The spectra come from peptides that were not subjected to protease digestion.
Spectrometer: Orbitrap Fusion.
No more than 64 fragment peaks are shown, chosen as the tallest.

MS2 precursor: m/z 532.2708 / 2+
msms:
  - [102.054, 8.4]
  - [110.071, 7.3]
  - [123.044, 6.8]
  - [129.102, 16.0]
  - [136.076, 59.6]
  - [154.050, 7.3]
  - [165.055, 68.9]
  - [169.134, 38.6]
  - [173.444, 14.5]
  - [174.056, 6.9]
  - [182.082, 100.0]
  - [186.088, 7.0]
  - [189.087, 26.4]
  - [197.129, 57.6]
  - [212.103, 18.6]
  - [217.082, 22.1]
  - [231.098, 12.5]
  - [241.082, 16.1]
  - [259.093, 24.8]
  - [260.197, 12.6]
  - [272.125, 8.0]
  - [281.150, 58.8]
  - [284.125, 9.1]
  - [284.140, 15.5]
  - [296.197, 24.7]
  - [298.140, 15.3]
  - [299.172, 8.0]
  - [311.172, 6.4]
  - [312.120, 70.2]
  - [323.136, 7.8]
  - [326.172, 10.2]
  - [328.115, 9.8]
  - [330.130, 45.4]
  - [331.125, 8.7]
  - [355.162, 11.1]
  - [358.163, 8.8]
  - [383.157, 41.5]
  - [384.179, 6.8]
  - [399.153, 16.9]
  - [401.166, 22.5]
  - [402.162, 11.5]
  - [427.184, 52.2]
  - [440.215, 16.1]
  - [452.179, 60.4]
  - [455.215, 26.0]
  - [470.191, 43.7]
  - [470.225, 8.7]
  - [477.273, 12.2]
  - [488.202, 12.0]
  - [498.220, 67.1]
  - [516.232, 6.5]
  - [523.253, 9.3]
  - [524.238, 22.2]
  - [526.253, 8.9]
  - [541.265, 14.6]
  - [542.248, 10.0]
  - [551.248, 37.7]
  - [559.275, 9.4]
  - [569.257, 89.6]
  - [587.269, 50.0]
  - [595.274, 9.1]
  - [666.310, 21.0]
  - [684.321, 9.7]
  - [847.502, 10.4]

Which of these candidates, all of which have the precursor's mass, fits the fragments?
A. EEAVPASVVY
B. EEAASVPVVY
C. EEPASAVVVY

B, i.e. EEAASVPVVY. Matched b and y fragment ions: 6 for A, 9 for B and 5 for C.

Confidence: 0.99
Peak assignments: a1 = 102.054; imm(Y) = 136.076; int VP-28 = 169.134; y1 = 182.082; int VP = 197.129; a2 = 231.098; b2-18 = 241.082; b2 = 259.093; int EAA = 272.125; y2 = 281.150; int VPV = 296.197; b3-18 = 312.120; b3 = 330.130; b4-18 = 383.157; b4 = 401.166; b5-18 = 470.191; y4 = 477.273; b5 = 488.202; a6 = 559.275; b6-18 = 569.257; b6 = 587.269; b7-18 = 666.310; b7 = 684.321